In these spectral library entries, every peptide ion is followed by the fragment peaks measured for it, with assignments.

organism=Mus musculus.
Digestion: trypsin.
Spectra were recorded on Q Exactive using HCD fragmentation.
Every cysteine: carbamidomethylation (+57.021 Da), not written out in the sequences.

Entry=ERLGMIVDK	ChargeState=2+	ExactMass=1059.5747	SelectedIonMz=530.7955
| m/z | int | assignment |
| --- | --- | --- |
| 84.045 | 12 | Imm-E-H2O |
| 84.082 | 49 | Imm-K-NH3 |
| 86.097 | 100 | Imm-L/I |
| 87.056 | 9 |  |
| 101.071 | 3 |  |
| 102.056 | 11 | a1 |
| 110.072 | 8 |  |
| 120.081 | 4 |  |
| 129.103 | 50 | y1-H2O |
| 130.087 | 37 | y1-NH3 |
| 136.076 | 10 |  |
| 143.118 | 46 | int(LG-CO) |
| 147.113 | 76 | y1 |
| 159.113 | 13 |  |
| 171.113 | 4 | int(LG) |
| 175.120 | 3 |  |
| 185.165 | 4 | int(IV-CO) |
| 187.108 | 5 | int(VD-CO) |
| 187.145 | 20 |  |
| 213.160 | 7 | int(IV) |
| 215.104 | 4 | int(VD) |
| 215.140 | 8 |  |
| 226.119 | 12 |  |
| 227.102 | 4 |  |
| 228.135 | 3 |  |
| 235.145 | 4 |  |
| 244.131 | 12 | y2-H2O |
| 244.167 | 7 |  |
| 245.113 | 8 | y2-NH3 |
| 262.141 | 69 | y2 |
| 329.185 | 4 |  |
| 330.187 | 9 |  |
| 361.209 | 12 | y3 |
| 414.245 | 4 |  |
| 438.742 | 4 |  |
| 446.299 | 25 |  |
| 466.274 | 19 | y8(2+) |
| 475.542 | 4 |  |
| 481.216 | 15 |  |
| 486.885 | 8 |  |
| 487.219 | 54 |  |
| 487.553 | 23 |  |
| 511.246 | 4 |  |
| 515.244 | 9 |  |
| 517.349 | 4 |  |
| 517.911 | 5 |  |
| 518.235 | 4 |  |
| 521.791 | 21 | p-H2O(2+) |
| 523.910 | 15 |  |
| 524.246 | 15 |  |
| 524.578 | 4 |  |
| 527.330 | 8 |  |
| 587.298 | 22 | b5 |
| 657.347 | 12 |  |
| 672.388 | 14 | a6 |
| 687.301 | 4 |  |
| 689.353 | 4 |  |
| 700.386 | 46 | b6 |
| 771.458 | 20 | a7 |
| 772.452 | 8 |  |
| 775.441 | 7 | y7 |
| 799.452 | 36 | b7 |
| 876.490 | 7 |  |
| 914.479 | 34 | b8 |
Confidence: confident

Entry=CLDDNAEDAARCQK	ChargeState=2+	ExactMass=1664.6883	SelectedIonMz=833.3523
| m/z | int | assignment |
| --- | --- | --- |
| 129.102 | 4 | y1-H2O |
| 130.086 | 3 | y1-NH3 |
| 133.043 | 4 | a1 |
| 147.112 | 6 | y1 |
| 155.118 | 4 |  |
| 200.781 | 3 |  |
| 229.100 | 4 |  |
| 246.128 | 69 | a2 |
| 257.094 | 4 |  |
| 274.123 | 26 | b2 |
| 275.170 | 4 | y2 |
| 332.414 | 3 |  |
| 389.149 | 22 | b3 |
| 435.204 | 6 | y3 |
| 504.177 | 20 | b4 |
| 516.609 | 3 |  |
| 581.769 | 28 | y10(2+) |
| 582.260 | 4 |  |
| 591.302 | 18 | y4 |
| 618.219 | 4 | b5 |
| 639.281 | 30 | y11(2+) |
| 639.772 | 7 |  |
| 662.341 | 6 | y5 |
| 672.229 | 13 | b6-NH3 |
| 689.262 | 4 | b6 |
| 696.791 | 19 | y12(2+) |
| 733.379 | 37 | y6 |
| 735.370 | 20 |  |
| 779.350 | 5 |  |
| 779.862 | 4 |  |
| 780.317 | 4 |  |
| 787.850 | 5 |  |
| 816.331 | 15 |  |
| 824.345 | 24 | p-H2O(2+) |
| 824.839 | 100 | p-NH3(2+) |
| 830.396 | 4 | y7-H2O |
| 848.411 | 25 | y7 |
| 849.401 | 3 |  |
| 933.323 | 6 | b8 |
| 977.444 | 30 | y8 |
| 1048.474 | 20 | y9 |
| 1145.516 | 4 | y10-NH3 |
| 1162.535 | 22 | y10 |
| 1231.496 | 4 | b11 |
| 1277.555 | 6 | y11 |
| 1375.545 | 6 | y12-NH3 |
| 1392.583 | 36 | y12 |
| 1458.478 | 4 |  |
Confidence: confident

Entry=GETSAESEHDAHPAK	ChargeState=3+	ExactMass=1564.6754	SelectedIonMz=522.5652
| m/z | int | assignment |
| --- | --- | --- |
| 110.072 | 18 | Imm-H |
| 124.040 | 20 |  |
| 129.103 | 37 | y1-H2O |
| 130.087 | 16 | y1-NH3 |
| 131.082 | 7 |  |
| 141.066 | 76 |  |
| 147.113 | 39 | y1 |
| 159.077 | 100 | a2 |
| 161.092 | 11 | int(TS-CO) |
| 169.097 | 9 | int(PA) |
| 171.077 | 15 | int(TS-H2O) |
| 187.072 | 75 | b2 |
| 189.088 | 10 | int(TS) |
| 201.087 | 7 | int(AE) |
| 213.087 | 6 |  |
| 218.151 | 12 | y2 |
| 242.114 | 15 |  |
| 246.091 | 81 |  |
| 260.146 | 9 |  |
| 270.109 | 9 | b3-H2O |
| 278.154 | 71 |  |
| 288.120 | 16 | b3 |
| 297.193 | 8 | y3-H2O |
| 315.203 | 87 | y3 |
| 375.171 | 18 |  |
| 377.133 | 23 |  |
| 388.197 | 14 | y7(2+) |
| 392.197 | 28 |  |
| 403.164 | 5 |  |
| 448.869 | 6 |  |
| 452.262 | 6 | y4 |
| 454.542 | 12 |  |
| 488.200 | 7 |  |
| 491.554 | 12 |  |
| 496.234 | 26 | y9(2+) |
| 504.887 | 7 |  |
| 505.222 | 8 |  |
| 506.211 | 22 |  |
| 510.559 | 15 |  |
| 516.564 | 22 | p-H2O(3+) |
| 533.214 | 5 |  |
| 551.751 | 18 | y10-H2O(2+) |
| 560.756 | 29 | y10(2+) |
| 566.741 | 5 |  |
| 587.273 | 8 | y11-H2O(2+) |
| 596.274 | 58 | y11(2+) |
| 603.249 | 10 |  |
| 608.245 | 7 |  |
| 617.255 | 12 |  |
| 630.785 | 12 | y12-H2O(2+) |
| 638.326 | 14 | y6 |
| 639.790 | 73 | y12(2+) |
| 681.310 | 15 | y13-H2O(2+) |
| 690.314 | 95 | y13(2+) |
| 775.386 | 21 | y7 |
| 857.336 | 7 |  |
| 877.346 | 7 |  |
| 904.428 | 7 | y8 |
| 928.372 | 6 | b9 |
| 964.381 | 12 |  |
| 991.461 | 17 | y9 |
| 1037.431 | 7 |  |
| 1065.427 | 17 |  |
| 1120.508 | 6 | y10 |
Confidence: confident

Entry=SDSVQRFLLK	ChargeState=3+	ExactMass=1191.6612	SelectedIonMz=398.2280
| m/z | int | assignment |
| --- | --- | --- |
| 84.082 | 63 | Imm-K-NH3 |
| 86.097 | 100 | Imm-L/I |
| 87.056 | 16 |  |
| 87.094 | 3 |  |
| 88.040 | 5 | Imm-D |
| 96.898 | 8 |  |
| 96.903 | 3 |  |
| 109.537 | 3 |  |
| 110.072 | 8 |  |
| 115.051 | 45 |  |
| 120.081 | 29 | Imm-F |
| 129.103 | 60 | y1-H2O |
| 130.050 | 4 |  |
| 130.087 | 60 | y1-NH3 |
| 131.082 | 15 |  |
| 136.076 | 7 |  |
| 143.119 | 6 |  |
| 147.113 | 84 | y1 |
| 157.061 | 87 |  |
| 157.134 | 13 |  |
| 159.114 | 32 | int(SV-CO) |
| 169.134 | 4 |  |
| 175.072 | 54 | a2 |
| 175.086 | 5 |  |
| 179.382 | 4 |  |
| 185.093 | 3 |  |
| 185.129 | 4 |  |
| 187.107 | 4 | int(SV) |
| 192.999 | 3 |  |
| 203.067 | 45 | b2 |
| 233.133 | 7 |  |
| 260.198 | 21 | y2 |
| 295.674 | 6 |  |
| 296.101 | 3 |  |
| 352.217 | 14 |  |
| 366.226 | 15 |  |
| 392.565 | 5 |  |
| 402.760 | 17 | y6(2+) |
| 452.293 | 19 | y7(2+) |
| 486.802 | 4 | y8-H2O(2+) |
| 487.295 | 3 | y8-NH3(2+) |
| 495.809 | 75 | y8(2+) |
| 535.324 | 15 |  |
| 544.318 | 19 | y9-H2O(2+) |
| 553.324 | 39 | y9(2+) |
| 609.384 | 6 |  |
| 618.335 | 6 |  |
| 630.401 | 4 |  |
| 658.388 | 8 |  |
| 676.442 | 6 |  |
| 680.422 | 6 |  |
| 703.428 | 6 |  |
| 731.418 | 21 |  |
| 733.373 | 7 |  |
| 757.479 | 4 |  |
| 787.482 | 5 | y6-NH3 |
| 804.505 | 7 | y6 |
| 816.510 | 14 |  |
| 832.089 | 4 |  |
| 835.304 | 4 |  |
| 844.502 | 21 |  |
| 846.448 | 8 |  |
| 959.522 | 12 |  |
| 999.503 | 4 |  |
Confidence: confident

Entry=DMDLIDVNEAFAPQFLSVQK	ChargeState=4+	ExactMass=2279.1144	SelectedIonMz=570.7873
| m/z | int | assignment |
| --- | --- | --- |
| 159.113 | 7 | int(SV-CO) |
| 171.077 | 65 |  |
| 173.129 | 6 | int(LS-CO) |
| 187.108 | 30 | int(SV) |
| 187.144 | 6 |  |
| 191.118 | 9 | int(AF-CO) |
| 198.124 | 8 | int(PQ-CO) |
| 201.124 | 28 | int(LS) |
| 219.080 | 82 | a2 |
| 219.113 | 10 | int(AF) |
| 226.084 | 9 | int(NE-H2O) |
| 226.119 | 63 | int(PQ) |
| 229.119 | 13 | int(DL) |
| 244.093 | 34 | int(NE) |
| 247.076 | 27 | b2 |
| 251.150 | 13 |  |
| 257.162 | 9 | y2-H2O |
| 258.146 | 15 | y2-NH3 |
| 275.172 | 13 | y2 |
| 315.133 | 11 | int(NEA) |
| 342.204 | 9 | int(DLI) |
| 362.103 | 100 | b3 |
| 363.199 | 9 |  |
| 372.125 | 8 |  |
| 373.191 | 7 | int(PQF) |
| 425.241 | 10 | y7(2+) |
| 457.231 | 12 | int(DLID) |
| 461.273 | 54 | y4 |
| 462.196 | 7 | int(NEAF) |
| 465.260 | 26 | y8-NH3(2+) |
| 473.775 | 75 | y8(2+) |
| 475.185 | 45 | b4 |
| 476.282 | 15 |  |
| 486.263 | 8 |  |
| 509.290 | 10 | y9(2+) |
| 554.271 | 8 |  |
| 557.311 | 8 |  |
| 574.356 | 44 | y5 |
| 588.273 | 10 | b5 |
| 589.370 | 15 |  |
| 627.282 | 9 |  |
| 689.285 | 10 |  |
| 703.304 | 9 | b6 |
| 718.414 | 12 |  |
| 721.427 | 82 | y6 |
| 794.413 | 9 |  |
| 832.458 | 10 | y7-NH3 |
| 849.483 | 9 | y7 |
| 946.541 | 73 | y8 |
| 1017.570 | 13 | y9 |
| 1164.672 | 8 |  |
Confidence: confident